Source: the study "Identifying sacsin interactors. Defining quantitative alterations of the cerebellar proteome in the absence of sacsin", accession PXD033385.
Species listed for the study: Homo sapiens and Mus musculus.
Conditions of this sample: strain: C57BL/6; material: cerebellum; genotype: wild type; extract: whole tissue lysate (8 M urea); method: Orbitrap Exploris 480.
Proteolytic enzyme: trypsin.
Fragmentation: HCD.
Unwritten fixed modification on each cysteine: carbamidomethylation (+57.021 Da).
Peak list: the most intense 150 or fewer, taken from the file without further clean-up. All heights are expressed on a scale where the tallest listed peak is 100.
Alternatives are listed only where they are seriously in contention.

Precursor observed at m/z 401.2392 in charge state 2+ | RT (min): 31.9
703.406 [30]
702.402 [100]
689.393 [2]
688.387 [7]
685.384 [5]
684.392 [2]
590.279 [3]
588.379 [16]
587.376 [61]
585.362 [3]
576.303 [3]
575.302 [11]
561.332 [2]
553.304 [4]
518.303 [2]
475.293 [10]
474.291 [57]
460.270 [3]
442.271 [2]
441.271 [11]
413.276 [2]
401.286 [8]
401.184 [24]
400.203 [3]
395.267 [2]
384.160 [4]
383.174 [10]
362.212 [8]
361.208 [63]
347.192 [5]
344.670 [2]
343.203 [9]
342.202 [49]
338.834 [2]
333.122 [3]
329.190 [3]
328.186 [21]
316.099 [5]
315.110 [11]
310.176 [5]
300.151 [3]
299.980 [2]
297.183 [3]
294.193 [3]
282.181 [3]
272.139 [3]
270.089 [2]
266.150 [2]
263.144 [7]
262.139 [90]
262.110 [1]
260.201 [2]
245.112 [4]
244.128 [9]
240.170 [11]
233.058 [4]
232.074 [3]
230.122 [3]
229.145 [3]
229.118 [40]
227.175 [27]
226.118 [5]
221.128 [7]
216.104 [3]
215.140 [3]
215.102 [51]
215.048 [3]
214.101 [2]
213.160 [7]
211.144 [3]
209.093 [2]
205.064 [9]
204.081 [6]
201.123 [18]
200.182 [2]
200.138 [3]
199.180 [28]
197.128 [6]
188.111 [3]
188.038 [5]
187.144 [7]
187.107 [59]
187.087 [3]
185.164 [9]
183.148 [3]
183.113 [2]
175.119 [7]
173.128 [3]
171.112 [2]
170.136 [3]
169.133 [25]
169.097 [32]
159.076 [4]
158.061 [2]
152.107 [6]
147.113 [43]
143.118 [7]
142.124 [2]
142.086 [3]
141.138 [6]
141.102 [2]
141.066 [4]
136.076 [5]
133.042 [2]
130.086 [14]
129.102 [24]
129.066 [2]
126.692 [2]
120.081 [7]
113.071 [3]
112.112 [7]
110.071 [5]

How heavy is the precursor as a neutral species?
800.464 Da, which is the difference m/z − 1.00728 multiplied by 2.

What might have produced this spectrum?
* VDILVDK (confidence 0.99)

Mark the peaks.
y1-H2O+ 129.102
y1-NH3+ 130.086
y1+ 147.113
internal LV-CO 185.164
a2+ 187.107
a2+ isotope 188.111
internal IL-CO 199.180
internal IL-CO isotope 200.182
internal DI-CO 201.123
internal LV 213.160
b2+ 215.102
b2+ isotope 216.104
internal IL 227.175
internal DI 229.118
internal DI isotope 230.122
y2-H2O+ 244.128
y2-NH3+ 245.112
y2+ 262.139
y2+ isotope 263.144
y5++ 294.193
b3-H2O+ 310.176
b3+ 328.186
b3+ isotope 329.190
internal DIL 342.202
internal DIL isotope 343.203
y3+ 361.208
y3+ isotope 362.212
a4+ 413.276
b4+ 441.271
b4+ isotope 442.271
y4+ 474.291
y4+ isotope 475.293
y5+ 587.376
y5+ isotope 588.379
y6-H2O+ 684.392
y6+ 702.402
y6+ isotope 703.406

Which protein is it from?
Erythrocyte membrane protein band 4.1 like 1 (Epb41l1, E9PV14, Mus musculus), residues 602 to 608.

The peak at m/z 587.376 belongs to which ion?
What appears at m/z 587.376 is y5+, namely the last 5 residues (ILVDK), charge 1+.